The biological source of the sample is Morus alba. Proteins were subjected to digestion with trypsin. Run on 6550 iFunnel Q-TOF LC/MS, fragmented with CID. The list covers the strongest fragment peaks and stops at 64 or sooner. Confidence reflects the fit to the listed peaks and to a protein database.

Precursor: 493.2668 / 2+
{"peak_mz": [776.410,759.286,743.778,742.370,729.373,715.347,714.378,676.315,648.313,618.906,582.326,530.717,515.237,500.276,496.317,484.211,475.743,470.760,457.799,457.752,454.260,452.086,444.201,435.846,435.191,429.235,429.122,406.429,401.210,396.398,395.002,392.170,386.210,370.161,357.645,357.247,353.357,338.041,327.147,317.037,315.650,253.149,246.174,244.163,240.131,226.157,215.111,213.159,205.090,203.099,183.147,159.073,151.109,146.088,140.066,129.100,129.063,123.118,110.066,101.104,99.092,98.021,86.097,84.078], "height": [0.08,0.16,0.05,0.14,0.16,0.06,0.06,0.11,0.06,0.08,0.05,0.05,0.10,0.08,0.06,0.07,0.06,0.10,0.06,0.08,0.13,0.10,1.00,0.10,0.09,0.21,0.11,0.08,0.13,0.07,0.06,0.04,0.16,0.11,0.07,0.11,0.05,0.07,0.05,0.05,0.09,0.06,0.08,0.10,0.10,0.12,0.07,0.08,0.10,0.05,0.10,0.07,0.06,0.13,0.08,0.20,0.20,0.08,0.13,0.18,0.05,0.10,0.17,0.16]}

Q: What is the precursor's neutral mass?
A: The neutral mass is 984.519 Da, from (m/z − 1.00728) × 2.

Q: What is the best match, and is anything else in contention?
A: AGKEENIPK
Match confidence: high, 99%

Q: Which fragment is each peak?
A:
  244.163 y2
  357.247 y3
  729.373 y6
  429.235 y7²⁺
  457.752 y8²⁺
  129.063 b2
  386.210 b4
  515.237 b5
  742.370 b7
  129.100 y1-H2O
  454.260 y4-NH3
  582.326 y5-H2O
  240.131 b3-NH3
  714.378 a7
  86.097 immonium L/I